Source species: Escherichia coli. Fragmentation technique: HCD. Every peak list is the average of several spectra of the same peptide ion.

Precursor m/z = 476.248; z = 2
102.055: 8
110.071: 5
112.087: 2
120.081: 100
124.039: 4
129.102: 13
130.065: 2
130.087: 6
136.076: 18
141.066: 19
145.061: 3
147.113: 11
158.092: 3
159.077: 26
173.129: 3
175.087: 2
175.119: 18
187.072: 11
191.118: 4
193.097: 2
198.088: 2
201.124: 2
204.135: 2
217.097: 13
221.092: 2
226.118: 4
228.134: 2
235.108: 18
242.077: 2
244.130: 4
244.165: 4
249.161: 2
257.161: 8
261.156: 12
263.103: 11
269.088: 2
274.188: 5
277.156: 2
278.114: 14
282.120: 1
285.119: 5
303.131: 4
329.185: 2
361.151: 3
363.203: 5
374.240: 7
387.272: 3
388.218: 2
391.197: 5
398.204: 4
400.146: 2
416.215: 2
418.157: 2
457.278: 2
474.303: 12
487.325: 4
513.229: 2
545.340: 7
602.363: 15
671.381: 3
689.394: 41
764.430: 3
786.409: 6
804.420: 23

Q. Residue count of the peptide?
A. A total of 9 residues.

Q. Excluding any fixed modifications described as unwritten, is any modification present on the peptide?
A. Modifications to report: none.

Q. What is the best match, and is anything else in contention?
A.
1. FDSGASIVR (99%)

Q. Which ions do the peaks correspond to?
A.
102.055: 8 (unassigned)
110.071: 5 (unassigned)
112.087: 2 (immonium R-NH3)
120.081: 100 (immonium F)
124.039: 4 (unassigned)
129.102: 13 (unassigned)
130.065: 2 (unassigned)
130.087: 6 (unassigned)
136.076: 18 (unassigned)
141.066: 19 (int AS-H2O)
145.061: 3 (int SG)
147.113: 11 (unassigned)
158.092: 3 (y1-NH3)
159.077: 26 (int AS)
173.129: 3 (int SI-CO)
175.087: 2 (unassigned)
175.119: 18 (y1)
187.072: 11 (unassigned)
191.118: 4 (unassigned)
193.097: 2 (unassigned)
198.088: 2 (unassigned)
201.124: 2 (int SI)
204.135: 2 (unassigned)
217.097: 13 (unassigned)
221.092: 2 (unassigned)
226.118: 4 (unassigned)
228.134: 2 (unassigned)
235.108: 18 (a2)
242.077: 2 (unassigned)
244.130: 4 (unassigned)
244.165: 4 (unassigned)
249.161: 2 (unassigned)
257.161: 8 (y2-NH3)
261.156: 12 (unassigned)
263.103: 11 (b2)
269.088: 2 (unassigned)
274.188: 5 (y2)
277.156: 2 (unassigned)
278.114: 14 (unassigned)
282.120: 1 (unassigned)
285.119: 5 (unassigned)
303.131: 4 (int SGAS)
329.185: 2 (int GASI)
361.151: 3 (unassigned)
363.203: 5 (unassigned)
374.240: 7 (unassigned)
387.272: 3 (y3)
388.218: 2 (unassigned)
391.197: 5 (unassigned)
398.204: 4 (unassigned)
400.146: 2 (unassigned)
416.215: 2 (unassigned)
418.157: 2 (unassigned)
457.278: 2 (y4-NH3)
474.303: 12 (y4)
487.325: 4 (unassigned)
513.229: 2 (unassigned)
545.340: 7 (y5)
602.363: 15 (y6)
671.381: 3 (y7-H2O)
689.394: 41 (y7)
764.430: 3 (unassigned)
786.409: 6 (y8-H2O)
804.420: 23 (y8)